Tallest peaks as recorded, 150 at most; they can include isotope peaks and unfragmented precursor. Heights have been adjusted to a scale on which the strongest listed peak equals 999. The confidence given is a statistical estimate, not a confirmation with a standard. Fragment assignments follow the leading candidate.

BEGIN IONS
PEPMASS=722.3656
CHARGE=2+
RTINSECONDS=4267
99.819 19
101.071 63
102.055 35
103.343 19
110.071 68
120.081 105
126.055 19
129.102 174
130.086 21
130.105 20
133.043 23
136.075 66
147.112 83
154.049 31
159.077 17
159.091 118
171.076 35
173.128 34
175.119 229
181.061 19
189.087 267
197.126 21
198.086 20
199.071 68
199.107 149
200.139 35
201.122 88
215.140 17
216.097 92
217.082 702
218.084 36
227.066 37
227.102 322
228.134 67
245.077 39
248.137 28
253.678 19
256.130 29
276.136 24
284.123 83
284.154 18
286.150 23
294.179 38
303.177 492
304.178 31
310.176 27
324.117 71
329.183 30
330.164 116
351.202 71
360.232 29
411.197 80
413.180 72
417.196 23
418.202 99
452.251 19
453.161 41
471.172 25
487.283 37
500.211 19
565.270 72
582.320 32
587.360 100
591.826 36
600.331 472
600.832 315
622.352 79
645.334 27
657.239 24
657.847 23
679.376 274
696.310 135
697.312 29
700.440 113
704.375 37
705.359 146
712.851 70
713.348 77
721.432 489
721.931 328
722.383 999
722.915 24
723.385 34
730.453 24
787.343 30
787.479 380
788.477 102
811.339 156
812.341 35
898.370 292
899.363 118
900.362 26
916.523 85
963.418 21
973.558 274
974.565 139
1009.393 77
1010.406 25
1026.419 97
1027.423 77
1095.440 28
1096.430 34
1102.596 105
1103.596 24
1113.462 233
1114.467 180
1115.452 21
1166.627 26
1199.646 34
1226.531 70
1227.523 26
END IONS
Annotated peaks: a2 217.082 | y9++ 600.331 | y6 787.479 | y9++ M+1 600.832 | y7 973.558 | y1 175.119 | y7 M+1 974.565 | W immonium 159.091 | y5 700.440 | y8 1102.596 | y6 M+1 788.477 | y4 587.360 | precursor-H2O++ 713.348 | int PEW 413.180 | b3-H2O 324.117 | b4-H2O 453.161 | b2 245.077 | y7++ 487.283 | b2-H2O 227.066 | a2 M+1 218.084 | y9-NH3++ 591.826 | a1 102.055 | y9 1199.646 | y2 360.232 | b4 471.172 | y8 M+1 1103.596 | b5 657.239 | y10++ 657.847 | int PEWS 500.211
Suggested sequence: EDPEWSLNIK(+57.02)R, fairly high, 90%
Elemental formula: C63H98N18O21
Error: +0.9 ppm
Explained intensity: 33%
Bonds covered: 9 of 10
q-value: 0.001
Protein: Vitellogenin (NEMVEDRAFT_v1g205229, A7S177)
Taxon: Nematostella vectensis

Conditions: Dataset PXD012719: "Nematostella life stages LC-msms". Species of origin: Nematostella vectensis. Proteins were subjected to digestion with trypsin. Mass spectrometer Q Exactive, fragmentation HCD.